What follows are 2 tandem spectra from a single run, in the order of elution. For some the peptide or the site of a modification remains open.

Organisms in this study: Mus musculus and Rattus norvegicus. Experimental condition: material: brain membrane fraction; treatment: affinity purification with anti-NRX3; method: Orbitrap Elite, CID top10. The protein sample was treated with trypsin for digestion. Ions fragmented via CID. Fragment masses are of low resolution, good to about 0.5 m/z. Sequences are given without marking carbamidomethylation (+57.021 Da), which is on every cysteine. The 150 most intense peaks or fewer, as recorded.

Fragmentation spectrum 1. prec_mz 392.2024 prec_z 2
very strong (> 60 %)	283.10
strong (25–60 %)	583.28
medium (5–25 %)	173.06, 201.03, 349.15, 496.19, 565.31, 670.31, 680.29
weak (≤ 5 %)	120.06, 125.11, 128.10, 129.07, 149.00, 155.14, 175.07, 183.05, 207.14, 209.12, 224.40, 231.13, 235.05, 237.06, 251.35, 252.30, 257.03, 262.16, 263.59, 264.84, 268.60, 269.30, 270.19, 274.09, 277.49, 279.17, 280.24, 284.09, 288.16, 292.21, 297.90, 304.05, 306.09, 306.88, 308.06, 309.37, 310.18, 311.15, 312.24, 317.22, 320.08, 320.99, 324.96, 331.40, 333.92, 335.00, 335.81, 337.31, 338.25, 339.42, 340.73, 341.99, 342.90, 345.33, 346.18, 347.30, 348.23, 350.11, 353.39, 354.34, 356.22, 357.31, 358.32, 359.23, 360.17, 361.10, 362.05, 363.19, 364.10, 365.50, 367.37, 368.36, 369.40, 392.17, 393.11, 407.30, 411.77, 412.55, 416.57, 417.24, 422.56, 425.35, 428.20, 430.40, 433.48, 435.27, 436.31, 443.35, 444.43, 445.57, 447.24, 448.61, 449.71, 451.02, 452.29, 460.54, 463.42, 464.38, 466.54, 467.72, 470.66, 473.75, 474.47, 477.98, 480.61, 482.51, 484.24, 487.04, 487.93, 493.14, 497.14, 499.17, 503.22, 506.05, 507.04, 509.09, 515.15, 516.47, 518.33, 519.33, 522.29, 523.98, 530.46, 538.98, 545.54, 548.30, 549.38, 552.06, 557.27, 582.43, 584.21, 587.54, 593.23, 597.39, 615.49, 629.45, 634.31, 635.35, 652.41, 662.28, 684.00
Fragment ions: 349.15 -> y3 | 496.19 -> y4 | 583.28 -> y5 | 292.21 -> y5^2+ | 670.31 -> y6 | 201.03 -> b2 | 565.31 -> y5-H2O | 283.10 -> y5-H2O^2+ | 183.05 -> b2-H2O | 270.19 -> b3-H2O | 173.06 -> a2 | 350.11 -> y3 isotope | 497.14 -> y4 isotope | 584.21 -> y5 isotope
Putative peptide: LSSFSSR
Posterior probability: 0.90
Modified residues: none
Bonds covered: 4 of 6

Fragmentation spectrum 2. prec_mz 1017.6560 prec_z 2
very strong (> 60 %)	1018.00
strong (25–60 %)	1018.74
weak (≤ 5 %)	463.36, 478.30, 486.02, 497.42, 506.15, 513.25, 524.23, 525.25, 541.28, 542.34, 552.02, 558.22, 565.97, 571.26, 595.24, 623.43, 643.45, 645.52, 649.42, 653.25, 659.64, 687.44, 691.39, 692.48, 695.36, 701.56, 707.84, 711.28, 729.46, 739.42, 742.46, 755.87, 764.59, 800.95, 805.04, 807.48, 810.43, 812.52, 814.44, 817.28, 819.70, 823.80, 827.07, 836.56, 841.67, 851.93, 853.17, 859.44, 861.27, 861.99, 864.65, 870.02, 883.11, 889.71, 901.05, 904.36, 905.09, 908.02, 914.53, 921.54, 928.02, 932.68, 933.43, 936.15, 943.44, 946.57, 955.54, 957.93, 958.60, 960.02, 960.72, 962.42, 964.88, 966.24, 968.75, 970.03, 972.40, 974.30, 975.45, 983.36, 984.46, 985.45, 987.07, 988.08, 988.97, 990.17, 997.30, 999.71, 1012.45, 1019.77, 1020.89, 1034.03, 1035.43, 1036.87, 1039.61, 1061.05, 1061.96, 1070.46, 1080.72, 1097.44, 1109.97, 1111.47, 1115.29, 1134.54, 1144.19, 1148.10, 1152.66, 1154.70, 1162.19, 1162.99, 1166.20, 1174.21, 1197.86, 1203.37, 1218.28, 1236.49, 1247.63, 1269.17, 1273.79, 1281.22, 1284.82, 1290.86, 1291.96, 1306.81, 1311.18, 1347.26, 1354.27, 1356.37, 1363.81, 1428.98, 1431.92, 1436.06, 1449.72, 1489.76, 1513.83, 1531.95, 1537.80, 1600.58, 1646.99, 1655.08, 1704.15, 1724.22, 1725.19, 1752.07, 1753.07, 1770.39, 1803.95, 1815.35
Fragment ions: -
Putative peptide: unknown